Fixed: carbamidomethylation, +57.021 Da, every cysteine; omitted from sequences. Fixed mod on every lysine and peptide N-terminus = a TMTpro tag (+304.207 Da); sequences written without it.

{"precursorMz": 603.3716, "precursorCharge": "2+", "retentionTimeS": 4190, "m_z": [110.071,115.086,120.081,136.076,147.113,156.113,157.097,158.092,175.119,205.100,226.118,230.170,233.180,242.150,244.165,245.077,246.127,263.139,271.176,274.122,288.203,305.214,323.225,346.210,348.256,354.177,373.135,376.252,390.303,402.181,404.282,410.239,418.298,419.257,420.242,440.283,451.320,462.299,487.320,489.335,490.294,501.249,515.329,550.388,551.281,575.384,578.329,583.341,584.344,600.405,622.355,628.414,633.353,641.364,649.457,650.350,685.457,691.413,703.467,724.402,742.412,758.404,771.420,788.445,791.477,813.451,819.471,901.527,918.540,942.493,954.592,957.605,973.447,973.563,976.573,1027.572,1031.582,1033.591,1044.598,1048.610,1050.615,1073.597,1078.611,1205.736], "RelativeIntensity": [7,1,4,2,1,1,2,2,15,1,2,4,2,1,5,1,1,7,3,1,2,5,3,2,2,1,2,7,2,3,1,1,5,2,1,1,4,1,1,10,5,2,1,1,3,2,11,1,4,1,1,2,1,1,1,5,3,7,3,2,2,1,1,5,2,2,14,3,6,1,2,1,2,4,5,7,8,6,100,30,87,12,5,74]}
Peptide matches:
1) LCLQVLR, strong, 90%
Mods: only the fixed ones
Calculated mass: 1204.7287 Da
Explained intensity: 28%
Cleavages seen: 6 of 6
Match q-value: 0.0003
Protein's organism: Rattus norvegicus
Peak labels:
1205.74: p
175.12: y1
819.47: b4
578.33: b2
691.41: b3
918.54: b5
788.45: y6
305.21: cleaved tag
418.30: b1
271.18: y2-NH3
158.09: y1-NH3
628.41: y5
288.20: y2
390.30: a1
791.48: a4
515.33: y4
771.42: y6-NH3

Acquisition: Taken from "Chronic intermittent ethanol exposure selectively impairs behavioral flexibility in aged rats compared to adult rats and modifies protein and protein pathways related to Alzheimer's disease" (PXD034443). In terms of species, the sample is from Rattus norvegicus. Conditions of this sample: material: hippocampus; time: young adult (8 weeks old at start); tmt mix: ethanol gavage and water gavage rats; fraction: 17. Proteolysis: trypsin. Mass spectrometer: Q Exactive HF.